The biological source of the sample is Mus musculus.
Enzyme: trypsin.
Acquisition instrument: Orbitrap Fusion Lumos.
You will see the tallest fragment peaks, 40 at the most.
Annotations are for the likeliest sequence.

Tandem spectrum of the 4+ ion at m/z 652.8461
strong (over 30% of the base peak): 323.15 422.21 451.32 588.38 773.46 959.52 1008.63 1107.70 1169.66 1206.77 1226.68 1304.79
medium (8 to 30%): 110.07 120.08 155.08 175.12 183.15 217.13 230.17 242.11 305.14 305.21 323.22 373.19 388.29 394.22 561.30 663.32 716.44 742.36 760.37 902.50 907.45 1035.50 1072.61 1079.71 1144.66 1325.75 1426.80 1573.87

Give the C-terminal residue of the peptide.
That is lysine (K).

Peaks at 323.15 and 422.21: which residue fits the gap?
A difference of 99.06 is observed; it matches valine (V), residue mass 99.07.

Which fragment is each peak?
- y1 +K[TMTpro], 451.32
- y2 +H, 588.38
- y4 +GA, 716.44
- y5 +G, 773.46
- y6 +E, 902.50
- y7 +G, 959.52
- y8 +L, 1072.61
- y9 +P, 1169.66
- y10 +G, 1226.68
- y11 +V, 1325.75
- y12 +T, 1426.80
- y13 +F, 1573.87
- b3 +GQH, 323.15
- b4 +V, 422.21
- b7 +PGS, 663.32
- b8 +P, 760.37
- b9 +F, 907.45
- b10 +Q, 1035.50
- b3-H2O, 305.14
- b8-H2O, 742.36
- a4, 394.22
- int PG, 155.08
- int PGS, 242.11
- int PFQ, 373.19
- immonium H, 110.07
- immonium F, 120.08
- tag ion, 305.21

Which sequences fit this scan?
GQHVPGSPFQFTVGPLGEGGAHK[TMTpro] (confidence 99%)

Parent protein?
Filamin-A (Flna, Q8BTM8), residues 2218 to 2240 (not unique: other genes encoding it, 1).